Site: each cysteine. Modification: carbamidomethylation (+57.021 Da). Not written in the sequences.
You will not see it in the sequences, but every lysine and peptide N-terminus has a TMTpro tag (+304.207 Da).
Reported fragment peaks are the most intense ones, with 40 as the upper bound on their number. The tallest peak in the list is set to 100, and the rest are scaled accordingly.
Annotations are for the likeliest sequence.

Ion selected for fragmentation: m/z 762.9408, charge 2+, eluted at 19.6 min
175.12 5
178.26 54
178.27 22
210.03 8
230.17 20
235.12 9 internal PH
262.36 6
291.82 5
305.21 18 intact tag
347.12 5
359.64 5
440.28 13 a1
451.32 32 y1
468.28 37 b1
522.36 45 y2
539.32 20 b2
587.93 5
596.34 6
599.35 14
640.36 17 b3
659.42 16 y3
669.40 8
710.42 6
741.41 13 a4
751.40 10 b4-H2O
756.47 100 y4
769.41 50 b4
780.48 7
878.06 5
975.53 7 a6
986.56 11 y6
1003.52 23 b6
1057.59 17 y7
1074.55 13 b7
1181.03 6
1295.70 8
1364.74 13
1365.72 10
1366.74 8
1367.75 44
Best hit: YATEPHAK
Assignment confidence: 0.99
PTMs: only the fixed ones | Molecular formula: C57[13C]14H111N13[15N]4O19 | Theoretical neutral mass: 1523.8593 Da | Error: +5.1 ppm | Bond coverage: 7 of 7 | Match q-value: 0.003 | From protein: Troponin I, cardiac muscle (Tnni3, P48787) | Species: Mus musculus | Observed mass: 1523.867 Da | Order not fixed by the main ion series: none

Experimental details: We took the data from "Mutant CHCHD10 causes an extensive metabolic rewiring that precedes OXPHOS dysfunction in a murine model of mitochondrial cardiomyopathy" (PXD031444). In terms of species, the sample is from Mus musculus. Sample conditions: material: heart. Digestion: trypsin. Spectra were recorded on Orbitrap Fusion Lumos using HCD fragmentation.